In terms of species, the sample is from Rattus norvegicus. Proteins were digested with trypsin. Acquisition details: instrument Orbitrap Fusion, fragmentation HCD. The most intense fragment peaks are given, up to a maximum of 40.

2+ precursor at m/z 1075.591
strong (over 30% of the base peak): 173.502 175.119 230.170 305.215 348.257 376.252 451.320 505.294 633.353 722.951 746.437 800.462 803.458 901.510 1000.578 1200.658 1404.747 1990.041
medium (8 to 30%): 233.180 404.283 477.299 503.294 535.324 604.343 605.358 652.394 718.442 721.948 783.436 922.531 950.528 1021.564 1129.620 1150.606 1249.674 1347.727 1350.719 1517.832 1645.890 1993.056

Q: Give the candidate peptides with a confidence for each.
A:
* [TMTpro]-AEQLGFAEVTPVTGASLR | 99%

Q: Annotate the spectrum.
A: 175.12 [y1] | 305.22 [cleaved tag] | 348.26 [a1] | 376.25 [b1] | 477.30 [a2] | 503.29 [y5] | 505.29 [b2] | 604.34 [y6] | 605.36 [a3] | 633.35 [b3] | 718.44 [a4] | 746.44 [b4] | 783.44 [y8-NH3] | 800.46 [y8] | 803.46 [b5] | 901.51 [y9] | 922.53 [a6] | 950.53 [b6] | 1000.58 [y10] | 1021.56 [b7] | 1129.62 [y11] | 1150.61 [b8] | 1200.66 [y12] | 1249.67 [b9] | 1347.73 [y13] | 1350.72 [b10] | 1404.75 [y14] | 1517.83 [y15] | 1645.89 [y16]